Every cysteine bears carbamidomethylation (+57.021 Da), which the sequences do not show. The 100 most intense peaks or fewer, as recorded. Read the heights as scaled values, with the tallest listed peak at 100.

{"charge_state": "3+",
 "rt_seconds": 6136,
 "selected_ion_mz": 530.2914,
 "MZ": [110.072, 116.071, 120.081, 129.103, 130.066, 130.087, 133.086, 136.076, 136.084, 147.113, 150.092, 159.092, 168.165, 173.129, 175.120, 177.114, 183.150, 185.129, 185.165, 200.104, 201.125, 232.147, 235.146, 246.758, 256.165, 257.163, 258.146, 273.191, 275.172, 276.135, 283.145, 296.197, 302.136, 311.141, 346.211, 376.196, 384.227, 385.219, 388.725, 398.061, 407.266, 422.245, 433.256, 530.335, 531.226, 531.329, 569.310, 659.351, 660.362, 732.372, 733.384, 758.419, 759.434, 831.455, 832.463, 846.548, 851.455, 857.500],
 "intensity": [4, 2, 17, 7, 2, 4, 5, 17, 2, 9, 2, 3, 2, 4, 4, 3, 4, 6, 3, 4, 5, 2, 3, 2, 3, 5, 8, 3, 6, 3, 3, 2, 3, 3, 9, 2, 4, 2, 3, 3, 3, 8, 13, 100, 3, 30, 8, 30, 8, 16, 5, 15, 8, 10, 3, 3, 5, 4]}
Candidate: RYIPEVVYFFQK
Confidence: 0.99
Next best: nothing close
Modified residues: none; Chemical formula: C79H113N17O18; Calculated monoisotopic mass: 1587.8449 Da; Mass error: +4.7 ppm; Measured neutral mass: 1587.852 Da
Interpreted peaks:
  659.351 b5
  120.081 imm F
  136.076 imm Y
  732.372 y5
  758.419 b6
  433.256 b3
  831.455 y6
  147.113 y1
  569.310 y4
  422.245 y3
  258.146 y2-NH3
  129.103 y1-H2O
  275.172 y2
  257.163 y2-H2O
  857.500 b7
  130.087 y1-NH3
  311.141 YF internal
  276.135 FQ internal
  832.463 y6 M+1
  283.145 YF-CO internal

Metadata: Sample from Saccharomyces cerevisiae. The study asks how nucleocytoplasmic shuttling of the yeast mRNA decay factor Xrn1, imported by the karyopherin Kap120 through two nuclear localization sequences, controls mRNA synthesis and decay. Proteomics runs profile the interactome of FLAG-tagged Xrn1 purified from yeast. The digestion used trypsin. The spectra come from Q Exactive, and fragmentation was by HCD.